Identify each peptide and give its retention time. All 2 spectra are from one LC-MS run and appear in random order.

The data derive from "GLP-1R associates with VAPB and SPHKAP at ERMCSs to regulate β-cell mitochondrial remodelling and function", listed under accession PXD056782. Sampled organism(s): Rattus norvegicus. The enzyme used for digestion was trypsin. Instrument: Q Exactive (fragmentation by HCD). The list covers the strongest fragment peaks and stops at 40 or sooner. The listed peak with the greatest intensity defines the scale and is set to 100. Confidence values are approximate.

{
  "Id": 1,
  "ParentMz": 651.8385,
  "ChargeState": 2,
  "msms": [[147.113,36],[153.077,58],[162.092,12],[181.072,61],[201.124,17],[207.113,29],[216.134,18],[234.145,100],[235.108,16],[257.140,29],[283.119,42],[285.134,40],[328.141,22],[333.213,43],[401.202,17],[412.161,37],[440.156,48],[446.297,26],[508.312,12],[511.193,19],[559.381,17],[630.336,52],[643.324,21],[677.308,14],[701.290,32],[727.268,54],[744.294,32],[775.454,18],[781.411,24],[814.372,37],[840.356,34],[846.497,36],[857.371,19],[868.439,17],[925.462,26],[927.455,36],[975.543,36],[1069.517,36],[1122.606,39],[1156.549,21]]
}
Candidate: [Carbamyl]-HFEATDILVSK
Certainty: fairly high, 90%
Peak identities: 234.145 (y2) | 181.072 (b1) | 153.077 (a1) | 333.213 (y3) | 1122.606 (y10) | 975.543 (y9) | 147.113 (y1) | 846.497 (y8) | 744.294 (b6) | 446.297 (y4) | 328.141 (b2) | 643.324 (precursor-17^2) | 857.371 (b7) | 775.454 (y7) | 216.134 (y2-18) | 401.202 (int(ATDI)) | 559.381 (y5)
Eluted at 79.4 min

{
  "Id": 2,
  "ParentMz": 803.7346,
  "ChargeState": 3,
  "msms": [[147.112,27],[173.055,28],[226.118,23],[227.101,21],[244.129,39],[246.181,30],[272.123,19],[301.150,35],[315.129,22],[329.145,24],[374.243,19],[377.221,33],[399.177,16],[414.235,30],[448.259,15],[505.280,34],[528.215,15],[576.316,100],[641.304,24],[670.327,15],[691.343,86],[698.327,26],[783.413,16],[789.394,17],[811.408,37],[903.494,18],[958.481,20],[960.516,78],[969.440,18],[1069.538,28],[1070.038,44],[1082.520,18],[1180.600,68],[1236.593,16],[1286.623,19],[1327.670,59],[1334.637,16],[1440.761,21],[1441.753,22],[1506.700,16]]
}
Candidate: N[Deamidated]GVGLEFNHLFGYGVLDAGAMVK
Certainty: fairly high, 95%
Peak identities: 576.316 (y6) | 691.343 (y7) | 960.516 (y10) | 1180.600 (y12) | 1327.670 (y13) | 1070.038 (y20^2 13C) | 244.129 (a3) | 301.150 (a4) | 505.280 (y5) | 377.221 (y3) | 246.181 (y2) | 1069.538 (y20^2) | 173.055 (b2) | 147.112 (y1) | 329.145 (b4) | 1441.753 (y14 13C) | 315.129 (int(DAGA)) | 1440.761 (y14) | 272.123 (b3) | 1286.623 (b12) | 1082.520 (b10) | 969.440 (b9) | 903.494 (y9) | 399.177 (int(FNH)) | 1506.700 (b14) | 448.259 (y4) | 528.215 (int(EFNH))
Eluted at 105.6 min